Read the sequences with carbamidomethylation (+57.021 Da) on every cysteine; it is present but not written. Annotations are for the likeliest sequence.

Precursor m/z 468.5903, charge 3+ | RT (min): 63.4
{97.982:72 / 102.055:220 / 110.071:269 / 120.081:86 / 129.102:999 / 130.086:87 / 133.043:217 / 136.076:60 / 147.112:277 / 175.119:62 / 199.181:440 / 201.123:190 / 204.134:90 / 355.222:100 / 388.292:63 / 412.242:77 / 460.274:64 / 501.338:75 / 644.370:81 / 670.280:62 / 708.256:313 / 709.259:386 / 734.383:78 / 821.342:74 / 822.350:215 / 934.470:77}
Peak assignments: y1+ +K = 147.112, y3+ +LK = 388.292, y6+ +CAD = 734.383, y8+ +AE = 934.470, y1-H2O+ = 129.102, y1-NH3+ = 130.086, imm(E) = 102.055, imm(C(cam)) = 133.043
Suggested sequence: KLVEAECADLKK (90%)
Mods: only the fixed ones | Monoisotopic mass: 1402.7490 Da | Precursor mass error: +0.0 ppm | Explained intensity: 43% | Protein: Myosin-2 (myo-2, P12845) | Observed mass: 1402.749 Da | Order taken from the database: K1-E4, A5-E6, C7-D9, L10-K11

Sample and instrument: The sample derives from Caenorhabditis elegans. Cleavage enzyme: trypsin. Spectra from Q Exactive HF, fragmentation method HCD.